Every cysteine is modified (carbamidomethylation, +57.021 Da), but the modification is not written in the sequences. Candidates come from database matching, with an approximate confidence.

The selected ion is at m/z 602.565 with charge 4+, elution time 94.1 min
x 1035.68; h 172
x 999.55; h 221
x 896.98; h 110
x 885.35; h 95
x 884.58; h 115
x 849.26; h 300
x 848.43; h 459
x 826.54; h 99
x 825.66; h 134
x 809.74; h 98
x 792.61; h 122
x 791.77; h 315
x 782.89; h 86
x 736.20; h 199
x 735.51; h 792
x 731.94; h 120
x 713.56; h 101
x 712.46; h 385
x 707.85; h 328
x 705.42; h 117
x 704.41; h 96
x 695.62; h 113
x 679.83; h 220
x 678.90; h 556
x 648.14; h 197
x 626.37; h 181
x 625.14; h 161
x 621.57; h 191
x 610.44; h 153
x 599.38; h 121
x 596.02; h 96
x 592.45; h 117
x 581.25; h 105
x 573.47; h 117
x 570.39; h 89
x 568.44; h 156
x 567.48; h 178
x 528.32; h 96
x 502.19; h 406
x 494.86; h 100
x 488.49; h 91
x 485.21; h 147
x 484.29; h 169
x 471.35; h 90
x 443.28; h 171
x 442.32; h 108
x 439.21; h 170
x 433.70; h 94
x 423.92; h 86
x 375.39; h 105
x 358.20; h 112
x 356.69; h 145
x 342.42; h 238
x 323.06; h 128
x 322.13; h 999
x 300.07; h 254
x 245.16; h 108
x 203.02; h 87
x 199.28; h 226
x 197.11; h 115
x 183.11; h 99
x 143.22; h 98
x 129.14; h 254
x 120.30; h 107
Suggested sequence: AKTSNPLILLDEIDKMGMDFR (prob. 99%)
Mods: none; Chemical formula: C105H175N27O33S2; Monoisotopic mass: 2406.2287 Da; Share of listed intensity explained: 46%; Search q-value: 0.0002; Observed mass: 2406.231 Da; Order not fixed by the main ion series: A1-N5, E12-I13, D14-M16, G17-D19, F20-R21
Explained peaks:
y2	322.13
y5	625.14
y8	999.55
y10²⁺	621.57
y11²⁺	678.90
y12²⁺	735.51
y13²⁺	791.77
y14²⁺	848.43
b5	502.19
b6	599.38
b6²⁺	300.07
b7	712.46
b7²⁺	356.69
b2-NH3	183.11
b5-H2O	484.29
b6-H2O	581.25
b7 M+1	713.56

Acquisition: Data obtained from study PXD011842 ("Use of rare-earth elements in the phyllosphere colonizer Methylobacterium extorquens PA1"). Species: Methylorubrum extorquens PA1. Sample conditions: strain: PA1; material: bacterial cells. The digesting enzyme was trypsin. Measured on Orbitrap Fusion (HCD). Fragment tolerance: 0.5 m/z.